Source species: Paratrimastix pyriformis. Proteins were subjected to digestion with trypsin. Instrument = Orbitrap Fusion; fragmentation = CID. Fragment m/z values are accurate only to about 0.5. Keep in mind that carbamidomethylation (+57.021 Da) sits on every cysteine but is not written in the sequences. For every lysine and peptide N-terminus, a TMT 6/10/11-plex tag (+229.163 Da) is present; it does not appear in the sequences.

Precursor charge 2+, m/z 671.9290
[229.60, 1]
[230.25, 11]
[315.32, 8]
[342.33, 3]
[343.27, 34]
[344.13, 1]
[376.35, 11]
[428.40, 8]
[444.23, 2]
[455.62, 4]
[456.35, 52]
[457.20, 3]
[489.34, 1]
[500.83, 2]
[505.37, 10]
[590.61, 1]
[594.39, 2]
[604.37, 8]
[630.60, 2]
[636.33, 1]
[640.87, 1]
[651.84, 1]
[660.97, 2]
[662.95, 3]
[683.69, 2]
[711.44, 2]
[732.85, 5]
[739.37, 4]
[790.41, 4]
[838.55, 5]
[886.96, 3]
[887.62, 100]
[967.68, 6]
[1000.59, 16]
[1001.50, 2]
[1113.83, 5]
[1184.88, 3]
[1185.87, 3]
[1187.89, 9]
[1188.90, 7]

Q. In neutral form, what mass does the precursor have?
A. 1341.843 Da, where the mass equals 2 times (m/z − 1.00728).

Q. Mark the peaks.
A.
376.35 → y1
505.37 → y2
604.37 → y3
790.41 → y4
887.62 → y5
1000.59 → y6
500.83 → y6++
343.27 → b1
456.35 → b2
739.37 → b4
838.55 → b5
967.68 → b6
315.32 → a1
428.40 → a2
662.95 → parent-H2O++
457.20 → b2 M+1
1001.50 → y6 M+1

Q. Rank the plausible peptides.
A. LLPWVEK (99%)

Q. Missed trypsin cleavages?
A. No missed cleavages.

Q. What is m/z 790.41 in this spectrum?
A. For m/z 790.41, the assignment is y4: the last 4 residues (WVEK), charge 1+.

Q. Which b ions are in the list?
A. b1, b2, b4, b5 and b6.